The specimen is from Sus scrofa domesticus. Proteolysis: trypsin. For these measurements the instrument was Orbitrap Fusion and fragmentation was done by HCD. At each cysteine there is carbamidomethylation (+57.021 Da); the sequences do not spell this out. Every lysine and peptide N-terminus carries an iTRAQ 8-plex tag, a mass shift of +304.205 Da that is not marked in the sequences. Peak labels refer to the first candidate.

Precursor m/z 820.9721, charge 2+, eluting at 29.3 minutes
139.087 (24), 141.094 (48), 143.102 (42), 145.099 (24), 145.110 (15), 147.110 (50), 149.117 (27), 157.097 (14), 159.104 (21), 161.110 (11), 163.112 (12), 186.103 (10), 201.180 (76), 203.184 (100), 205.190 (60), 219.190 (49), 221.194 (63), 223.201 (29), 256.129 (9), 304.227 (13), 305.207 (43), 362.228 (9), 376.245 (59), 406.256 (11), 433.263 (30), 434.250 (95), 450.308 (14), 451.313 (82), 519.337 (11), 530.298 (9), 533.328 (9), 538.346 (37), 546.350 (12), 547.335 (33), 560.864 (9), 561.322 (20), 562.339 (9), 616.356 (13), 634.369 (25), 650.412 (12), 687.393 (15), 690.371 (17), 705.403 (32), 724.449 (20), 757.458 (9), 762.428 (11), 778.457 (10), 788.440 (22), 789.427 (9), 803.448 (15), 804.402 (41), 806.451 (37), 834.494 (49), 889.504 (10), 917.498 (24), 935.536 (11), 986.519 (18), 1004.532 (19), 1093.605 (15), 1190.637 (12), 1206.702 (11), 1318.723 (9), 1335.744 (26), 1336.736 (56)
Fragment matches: y(1) at 451.313, y(2) at 538.346, y(4) at 724.449, b(1) at 376.245, b(2) at 433.263, b(3) at 561.322, b(4) at 690.371, b(5) at 804.402, b(6) at 917.498, b(7) at 1004.532, b(9) at 1190.637, b(7)-H2O at 986.519, a(3) at 533.328, a(6) at 889.504
Proposed sequence: AGQENISVSK
Est. probability: 0.99
Modifications: only the fixed ones
Formula: C56[13C]14H121N19[15N]2O23
Monoisotopic mass: 1639.9355 Da
Matched intensity: 23%
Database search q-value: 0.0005
Residues the ladder does not order: none
Probably co-isolated: ELSATPSAQK (2+), giving b(2) at 547.335, b(3) at 634.369, y(3) at 650.412, b(4) at 705.403, b(5) at 806.451, y(5) at 834.494, y(6) at 935.536, y(8) at 1093.605